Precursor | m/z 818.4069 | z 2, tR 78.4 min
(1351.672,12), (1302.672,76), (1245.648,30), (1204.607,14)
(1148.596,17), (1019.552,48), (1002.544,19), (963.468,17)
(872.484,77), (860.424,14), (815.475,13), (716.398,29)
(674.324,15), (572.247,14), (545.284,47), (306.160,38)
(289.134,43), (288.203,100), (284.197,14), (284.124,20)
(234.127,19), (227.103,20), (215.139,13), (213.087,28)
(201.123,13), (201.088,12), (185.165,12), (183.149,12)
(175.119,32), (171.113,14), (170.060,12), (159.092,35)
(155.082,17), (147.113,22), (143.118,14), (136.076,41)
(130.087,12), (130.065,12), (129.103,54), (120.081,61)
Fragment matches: 175.12 is y1 +R, 288.20 is y2 +I, 716.40 is y6, 872.48 is y8 +GV, 1019.55 is y9 +F, 1148.60 is y10 +E, 1245.65 is y11 +P, 1302.67 is y12 +G, 306.16 is a2, 155.08 is internal-GP, 227.10 is internal-PE, 284.12 is internal-GPE, 120.08 is Imm-F, 159.09 is Imm-W
First choice: WFGPEFGVELADIR
How sure: 90%
Also possible: none in contention
Mods: none | Molecular formula: C78H110N18O21 | Mass error: -6.1 ppm | Share of listed intensity explained: 54% | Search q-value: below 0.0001 | Neutral mass: 1634.799 Da

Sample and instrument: Sample source (organism): Maribacter sp. MAR_2009_72. Sample conditions: strain: MAR_2009_72 (DSM 29384); material: cells; medium: HaHa_100V with 0.3 g/L casamino acids; treatment: galactose; dose: 2 g/L; time: harvest at OD600 0.25. The proteins underwent trypsin digestion. Instrument: Q Exactive HF (fragmentation by HCD).